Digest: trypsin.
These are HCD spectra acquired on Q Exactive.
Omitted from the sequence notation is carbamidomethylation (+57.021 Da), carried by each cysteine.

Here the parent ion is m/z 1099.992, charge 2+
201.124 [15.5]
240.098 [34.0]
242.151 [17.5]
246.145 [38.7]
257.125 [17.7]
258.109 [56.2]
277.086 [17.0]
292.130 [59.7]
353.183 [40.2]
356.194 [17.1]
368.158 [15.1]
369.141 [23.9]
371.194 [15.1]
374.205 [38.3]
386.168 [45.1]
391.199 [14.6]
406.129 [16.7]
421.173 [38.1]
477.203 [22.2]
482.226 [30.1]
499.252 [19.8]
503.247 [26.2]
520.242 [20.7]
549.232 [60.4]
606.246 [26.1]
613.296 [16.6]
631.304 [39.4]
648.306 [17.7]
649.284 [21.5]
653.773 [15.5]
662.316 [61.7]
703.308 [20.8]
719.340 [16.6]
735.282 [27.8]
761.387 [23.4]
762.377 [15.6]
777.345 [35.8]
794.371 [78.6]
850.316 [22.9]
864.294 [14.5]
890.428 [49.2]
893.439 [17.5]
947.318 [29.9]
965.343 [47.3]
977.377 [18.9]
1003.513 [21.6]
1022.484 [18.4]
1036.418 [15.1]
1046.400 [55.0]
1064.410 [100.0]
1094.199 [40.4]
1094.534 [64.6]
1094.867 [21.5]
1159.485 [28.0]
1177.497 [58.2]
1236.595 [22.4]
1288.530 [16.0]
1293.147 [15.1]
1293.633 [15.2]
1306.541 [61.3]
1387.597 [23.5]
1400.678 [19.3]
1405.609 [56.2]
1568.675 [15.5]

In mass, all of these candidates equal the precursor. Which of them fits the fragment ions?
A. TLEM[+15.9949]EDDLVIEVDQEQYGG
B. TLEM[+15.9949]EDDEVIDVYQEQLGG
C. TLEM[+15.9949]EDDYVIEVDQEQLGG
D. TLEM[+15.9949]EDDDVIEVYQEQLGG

Pick D, TLEM[+15.9949]EDDDVIEVYQEQLGG. Number of matched b and y ions: 3 for A, 11 for B, 7 for C and 15 for D.

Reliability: 99%
Ion assignments: 240.098 -> QE-H2O internal; 242.151 -> QL internal; 246.145 -> y3; 258.109 -> QE internal; 277.086 -> EM[+15.9949] internal; 292.130 -> YQ internal; 353.183 -> EQL-H2O internal; 356.194 -> y4-H2O; 368.158 -> QEQ-H2O internal; 371.194 -> EQL internal; 374.205 -> y4; 386.168 -> QEQ internal; 391.199 -> VYQ internal; 406.129 -> EM[+15.9949]E internal; 421.173 -> YQE internal; 499.252 -> QEQL internal; 503.247 -> y5; 520.242 -> EVYQ internal; 549.232 -> YQEQ internal; 613.296 -> y6-H2O; 631.304 -> y6; 735.282 -> b6; 777.345 -> y7-NH3; 794.371 -> y7; 850.316 -> b7; 893.439 -> y8; 965.343 -> b8; 1022.484 -> y9; 1036.418 -> a9; 1046.400 -> b9-H2O; 1064.410 -> b9; 1159.485 -> b10-H2O; 1177.497 -> b10; 1288.530 -> b11-H2O; 1306.541 -> b11; 1387.597 -> b12-H2O; 1405.609 -> b12; 1568.675 -> b13